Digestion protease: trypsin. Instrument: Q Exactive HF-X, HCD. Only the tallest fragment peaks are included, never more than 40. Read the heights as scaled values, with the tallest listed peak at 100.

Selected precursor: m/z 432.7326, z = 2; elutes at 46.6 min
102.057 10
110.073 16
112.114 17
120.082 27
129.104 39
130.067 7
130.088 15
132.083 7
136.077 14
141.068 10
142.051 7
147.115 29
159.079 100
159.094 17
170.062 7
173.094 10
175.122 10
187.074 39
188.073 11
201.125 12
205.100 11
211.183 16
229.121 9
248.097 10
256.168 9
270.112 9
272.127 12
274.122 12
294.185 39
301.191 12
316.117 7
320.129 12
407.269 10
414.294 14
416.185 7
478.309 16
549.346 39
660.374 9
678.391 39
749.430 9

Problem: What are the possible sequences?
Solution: N(deam)AEAALFK (firm)

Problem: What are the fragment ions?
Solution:
y1 147.115
y2 294.185
y3 407.269
y4 478.309
y5 549.346
y6 678.391
y7 749.430
b2 187.074
b3 316.117
y1-H2O 129.104
y1-NH3 130.088
y6-H2O 660.374
a2 159.079
internal AAL 256.168
internal AEA 272.127
immonium E 102.057
immonium F 120.082

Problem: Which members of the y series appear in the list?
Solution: y1, y2, y3, y4, y5, y6 and y7.

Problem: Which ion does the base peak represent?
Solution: m/z 159.079 = a2; the first 2 residues (NA), charge 1+, minus CO.

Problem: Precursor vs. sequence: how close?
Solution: Calculated m/z: 432.7267; error: +13.6 ppm.